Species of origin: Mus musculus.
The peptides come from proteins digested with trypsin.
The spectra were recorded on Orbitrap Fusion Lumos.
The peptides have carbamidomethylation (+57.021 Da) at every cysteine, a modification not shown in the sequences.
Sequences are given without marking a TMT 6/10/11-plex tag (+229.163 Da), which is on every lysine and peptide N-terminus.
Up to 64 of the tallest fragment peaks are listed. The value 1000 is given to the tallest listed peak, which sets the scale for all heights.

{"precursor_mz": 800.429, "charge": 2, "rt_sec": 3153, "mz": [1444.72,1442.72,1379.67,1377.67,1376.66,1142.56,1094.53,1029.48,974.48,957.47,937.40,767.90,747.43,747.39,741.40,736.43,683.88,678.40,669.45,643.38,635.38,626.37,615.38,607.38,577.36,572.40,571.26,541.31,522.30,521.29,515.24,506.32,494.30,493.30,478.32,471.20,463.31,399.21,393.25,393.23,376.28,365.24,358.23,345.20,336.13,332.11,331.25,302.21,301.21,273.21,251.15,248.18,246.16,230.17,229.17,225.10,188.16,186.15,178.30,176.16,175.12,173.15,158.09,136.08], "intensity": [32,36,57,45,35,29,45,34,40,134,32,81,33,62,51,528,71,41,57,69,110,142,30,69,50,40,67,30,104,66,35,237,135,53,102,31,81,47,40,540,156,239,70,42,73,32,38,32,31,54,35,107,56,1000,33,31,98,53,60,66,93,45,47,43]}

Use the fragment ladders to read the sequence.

The neutral mass is 1598.843 Da for the 2+ precursor at m/z 800.429.

y ions: C-terminus first, starting mass water plus a proton (19.018):
y1 376.28: +357.26 = K(+229.16)
y2 463.31: +87.03 = S
y3 626.37: +163.06 = Y
y4 741.40: +115.03 = D
y6 957.47: +216.07 = tentatively D + T, or E + S, order unknown
y7 1094.53: +137.06 = H
MH+ exceeds the last y ion by 505.32, corresponding to tentatively L/I + Y, after taking off the terminal +229.16, order unknown

b series read N-terminus first; origin at a proton (1.007):
b1 393.23: +392.22 = Y with the terminal +229.16
b2 506.32: +113.09 = L/I
b3 643.38: +137.06 = H
b ion 974.48: +331.10 = a stretch of undetermined residues
Taking water and the last b ion from MH+ leaves 607.36 = a stretch of undetermined residues

What the steps support is YLH[216.07]DYSK; they leave the rest open. Mass does not tell L from I, so L stands for either.

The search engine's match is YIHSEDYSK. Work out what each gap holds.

216.07 = SE (calculated 216.075)
Its calculated mass is 1598.835 Da, and the precursor gives 1598.843.

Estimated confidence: confident, 99%
Assignments: 376.28 = y1, 463.31 = y2, 626.37 = y3, 741.40 = y4, 957.47 = y6, 1094.53 = y7, 393.23 = b1, 506.32 = b2, 643.38 = b3, 974.48 = b6, 365.24 = a1, 478.32 = a2, 615.38 = a3, 332.11 = internal SED, 136.08 = imm. Y, 230.17 = whole tag